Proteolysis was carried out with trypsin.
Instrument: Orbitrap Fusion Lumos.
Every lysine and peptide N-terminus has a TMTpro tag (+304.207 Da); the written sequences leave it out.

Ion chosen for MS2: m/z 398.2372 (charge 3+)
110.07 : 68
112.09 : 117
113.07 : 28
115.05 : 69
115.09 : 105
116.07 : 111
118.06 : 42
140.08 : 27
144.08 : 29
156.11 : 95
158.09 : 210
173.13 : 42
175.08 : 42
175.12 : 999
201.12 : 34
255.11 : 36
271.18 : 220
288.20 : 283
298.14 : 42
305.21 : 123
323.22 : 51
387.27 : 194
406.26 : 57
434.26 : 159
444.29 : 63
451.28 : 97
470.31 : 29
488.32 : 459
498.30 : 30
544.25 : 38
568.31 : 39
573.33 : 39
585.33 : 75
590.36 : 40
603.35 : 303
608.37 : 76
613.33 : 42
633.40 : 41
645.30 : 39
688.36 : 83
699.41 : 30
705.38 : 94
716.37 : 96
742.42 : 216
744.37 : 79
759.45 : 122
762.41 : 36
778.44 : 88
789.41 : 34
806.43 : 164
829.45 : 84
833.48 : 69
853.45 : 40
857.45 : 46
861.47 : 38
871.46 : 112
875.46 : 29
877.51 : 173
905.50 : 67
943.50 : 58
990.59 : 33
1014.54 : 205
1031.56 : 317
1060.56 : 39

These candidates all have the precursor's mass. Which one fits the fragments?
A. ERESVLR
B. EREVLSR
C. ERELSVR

(A)
Ion types: b and y; matched: 9 for A, 5 for B and 5 for C.

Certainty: 90%
Peak annotations:
- y1, 175.12
- y5, 603.35
- y2, 288.20
- y2-17, 271.18
- y6-17, 742.42
- y1-17, 158.09
- y3, 387.27
- a5, 877.51
- b4, 806.43
- b1, 434.26
- whole tag, 305.21
- y6, 759.45
- imm(R-17), 112.09
- a4, 778.44
- y5-18, 585.33
- b5, 905.50
- a1, 406.26
- b2, 590.36
- b2-17, 573.33
- b4-17, 789.41